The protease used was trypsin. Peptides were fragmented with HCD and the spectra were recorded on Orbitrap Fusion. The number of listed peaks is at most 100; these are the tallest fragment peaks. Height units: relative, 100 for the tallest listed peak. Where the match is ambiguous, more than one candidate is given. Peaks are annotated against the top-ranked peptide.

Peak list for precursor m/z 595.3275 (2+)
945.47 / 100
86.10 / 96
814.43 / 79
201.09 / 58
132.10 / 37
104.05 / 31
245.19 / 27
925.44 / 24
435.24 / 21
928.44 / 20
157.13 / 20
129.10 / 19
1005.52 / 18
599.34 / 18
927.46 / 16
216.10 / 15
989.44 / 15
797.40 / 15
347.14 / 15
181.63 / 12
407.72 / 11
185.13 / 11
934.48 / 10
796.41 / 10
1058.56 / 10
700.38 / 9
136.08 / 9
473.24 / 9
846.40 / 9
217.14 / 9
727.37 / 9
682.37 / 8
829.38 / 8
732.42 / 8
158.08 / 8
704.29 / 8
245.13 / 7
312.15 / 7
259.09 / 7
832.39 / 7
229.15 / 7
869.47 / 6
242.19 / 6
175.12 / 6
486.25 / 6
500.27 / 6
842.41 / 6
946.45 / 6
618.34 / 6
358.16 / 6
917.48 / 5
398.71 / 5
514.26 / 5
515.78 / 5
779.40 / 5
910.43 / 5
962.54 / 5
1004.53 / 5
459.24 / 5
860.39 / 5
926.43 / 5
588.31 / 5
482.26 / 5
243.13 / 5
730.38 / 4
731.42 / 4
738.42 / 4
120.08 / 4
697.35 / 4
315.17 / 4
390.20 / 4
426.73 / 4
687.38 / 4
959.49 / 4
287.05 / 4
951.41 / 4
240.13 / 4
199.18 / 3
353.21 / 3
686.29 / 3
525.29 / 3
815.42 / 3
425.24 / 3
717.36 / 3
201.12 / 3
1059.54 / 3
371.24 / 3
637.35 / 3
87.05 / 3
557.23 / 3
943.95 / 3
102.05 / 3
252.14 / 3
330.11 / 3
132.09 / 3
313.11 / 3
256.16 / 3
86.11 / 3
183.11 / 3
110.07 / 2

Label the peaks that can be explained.
132.10: y1, 245.19: y2, 242.19: b2, 500.27: b4, 599.34: b5, 700.38: b6, 814.43: b7, 407.72: b7++, 945.47: b8, 473.24: b8++, 1058.56: b9, 1059.54: y9-NH3, 353.21: b3-H2O, 482.26: b4-H2O, 682.37: b6-H2O, 796.41: b7-H2O, 797.40: b7-NH3, 398.71: b7-H2O++, 927.46: b8-H2O, 928.44: b8-NH3, 917.48: a8, 183.11: internal VT-H2O, 201.12: internal VT, 216.10: internal TN, 217.14: internal MI-CO, 245.13: internal MI, 259.09: internal EE, 315.17: internal VTN, 347.14: internal TNM, 358.16: internal EEV, 486.25: internal KEEV, 86.10: L/I immonium, 87.05: N immonium, 102.05: E immonium, 104.05: M immonium

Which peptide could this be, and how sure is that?
#1 LKEEVTNMII 99%

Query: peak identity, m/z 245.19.
m/z 245.19 is assigned as y2, that is, the last 2 residues (II), charge 1+.

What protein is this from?
Protein ECERIFERUM 2 (CER2, Q39048), residues 412 to 421 (other genes whose proteins hold it: 1).

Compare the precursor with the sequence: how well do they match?
Compared with the calculated m/z (595.3285), the error amounts to -1.6 ppm.